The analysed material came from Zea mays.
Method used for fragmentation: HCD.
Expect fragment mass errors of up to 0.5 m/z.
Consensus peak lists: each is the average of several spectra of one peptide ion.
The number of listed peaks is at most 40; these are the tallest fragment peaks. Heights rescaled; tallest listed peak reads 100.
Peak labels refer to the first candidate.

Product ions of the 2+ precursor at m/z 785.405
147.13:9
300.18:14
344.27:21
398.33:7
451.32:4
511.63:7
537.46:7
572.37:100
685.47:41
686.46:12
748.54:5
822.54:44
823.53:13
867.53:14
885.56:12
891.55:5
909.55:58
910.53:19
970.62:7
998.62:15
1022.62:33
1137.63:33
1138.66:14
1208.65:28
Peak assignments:
572.37: y5+
685.47: y6+ +L
822.54: y7+ +H
909.55: y8+ +S
1022.62: y9+ +L
1137.63: y10+ +D
1208.65: y11+ +A
748.54: b7+
885.56: b8+ +H
998.62: b9+ +L
891.55: y8-H2O+
867.53: b8-H2O+
970.62: a9+
344.27: b3-H2O+ or y3-NH3+
686.46: y6+ M+1
823.53: y7+ M+1
910.53: y8+ M+1
1138.66: y10+ M+1
Leading candidate: FTLADLSHLPNADR (prob. 0.99)
Modifications: none | Calculated mass: 1568.7947 Da | Share of listed intensity explained: 91% | Backbone bonds with an ion: 7 of 13 | Stretches of unproven order: F1-L3, P10-R14